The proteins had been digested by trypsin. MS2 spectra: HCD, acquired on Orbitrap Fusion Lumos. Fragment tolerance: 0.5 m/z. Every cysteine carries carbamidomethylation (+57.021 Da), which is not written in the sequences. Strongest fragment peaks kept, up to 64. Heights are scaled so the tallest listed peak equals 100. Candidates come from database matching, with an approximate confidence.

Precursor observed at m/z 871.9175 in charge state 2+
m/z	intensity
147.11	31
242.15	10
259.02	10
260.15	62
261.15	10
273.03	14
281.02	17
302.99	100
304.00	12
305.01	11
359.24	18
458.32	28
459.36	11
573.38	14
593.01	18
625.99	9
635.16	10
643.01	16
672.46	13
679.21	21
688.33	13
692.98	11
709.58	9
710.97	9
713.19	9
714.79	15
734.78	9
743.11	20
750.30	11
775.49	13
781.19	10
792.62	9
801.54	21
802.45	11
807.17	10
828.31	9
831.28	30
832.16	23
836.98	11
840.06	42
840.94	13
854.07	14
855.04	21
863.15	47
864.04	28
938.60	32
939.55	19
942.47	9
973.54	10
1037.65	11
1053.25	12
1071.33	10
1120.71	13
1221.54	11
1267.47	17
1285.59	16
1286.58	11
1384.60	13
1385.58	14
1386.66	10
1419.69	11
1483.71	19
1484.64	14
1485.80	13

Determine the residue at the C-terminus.
Lysine, symbol K.

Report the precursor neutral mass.
1741.820 Da, which is the difference m/z − 1.00728 multiplied by 2.

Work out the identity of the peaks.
{"y1": 147.11, "b2": 259.02, "y2": 260.15, "y3": 359.24, "y4": 458.32, "y4 iso1": 459.36, "y5": 573.38, "y10++": 593.01, "y6": 672.46, "b6-H2O": 688.33, "b12++": 692.98, "y13++": 743.11, "y7": 801.54, "y7 iso1": 802.45, "precursor-H2O++": 863.15, "y8": 938.60, "y8 iso1": 939.55, "b8": 942.47, "y9": 1037.65, "b9": 1071.33, "b11-H2O": 1267.47, "b11": 1285.59, "b11 iso1": 1286.58, "b12": 1384.60, "b12 iso1": 1385.58, "b13": 1483.71, "b13 iso1": 1484.64}

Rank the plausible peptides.
EEGNEM(ox)VHEVDVVIK (prob. 99%)

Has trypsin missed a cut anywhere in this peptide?
None present.